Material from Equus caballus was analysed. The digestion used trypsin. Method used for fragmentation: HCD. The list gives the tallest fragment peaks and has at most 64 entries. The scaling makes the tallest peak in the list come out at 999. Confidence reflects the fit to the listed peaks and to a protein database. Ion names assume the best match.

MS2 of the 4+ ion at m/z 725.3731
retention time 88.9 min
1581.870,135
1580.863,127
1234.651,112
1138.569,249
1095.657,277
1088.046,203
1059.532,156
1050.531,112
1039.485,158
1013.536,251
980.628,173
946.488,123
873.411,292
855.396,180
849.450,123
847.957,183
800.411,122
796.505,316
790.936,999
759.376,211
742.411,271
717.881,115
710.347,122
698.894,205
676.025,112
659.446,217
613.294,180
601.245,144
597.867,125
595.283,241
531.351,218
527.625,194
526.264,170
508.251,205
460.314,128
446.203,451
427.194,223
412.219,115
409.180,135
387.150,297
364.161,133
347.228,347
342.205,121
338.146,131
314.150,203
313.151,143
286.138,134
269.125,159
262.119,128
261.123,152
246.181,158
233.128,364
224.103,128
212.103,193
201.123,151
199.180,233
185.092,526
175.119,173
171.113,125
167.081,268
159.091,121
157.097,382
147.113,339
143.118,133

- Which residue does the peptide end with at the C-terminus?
  It is lysine (K).

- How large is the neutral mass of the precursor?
  In daltons, 2897.463, from (m/z − 1.00728) × 4.

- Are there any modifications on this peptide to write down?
  No, none.

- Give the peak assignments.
  143.118 internal AV-CO, 147.113 y1+, 157.097 internal SP-CO, 167.081 internal SP-H2O, 171.113 internal AV, 185.092 internal SP, 201.123 internal TV, 212.103 b3+, 233.128 internal PY-CO, 246.181 y2+, 261.123 internal PY, 262.119 internal FN, 269.125 b4+, 286.138 internal VDA, 313.151 internal PGSA, 338.146 b5-H2O+, 347.228 y3+, 387.150 internal PSSD, 409.180 b6-H2O+, 412.219 internal PGSAV, 427.194 b6+, 446.203 internal PSFN, 460.314 y4+, 508.251 b7-H2O+, 526.264 b7+, 527.625 y15+++, 531.351 y5+, 595.283 b8-H2O+, 597.867 y11++, 601.245 internal PSSDVD, 613.294 b8+, 659.446 y6+, 676.025 y19+++, 698.894 y13++, 710.347 b9+, 742.411 y14++, 790.936 y15++, 796.505 y7+, 847.957 y16++, 855.396 b10-H2O+, 873.411 b10+, 980.628 y9+, 1013.536 y19++, 1039.485 b12-H2O+, 1095.657 y10+, 1580.863 y15+, 1581.870 y15+ isotope

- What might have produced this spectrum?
  GGPGSAVSPYPSFNPSSDVDALHKAITVK - confident, 99%

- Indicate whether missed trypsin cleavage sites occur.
  Cleavage was missed after K24, for a total of 1.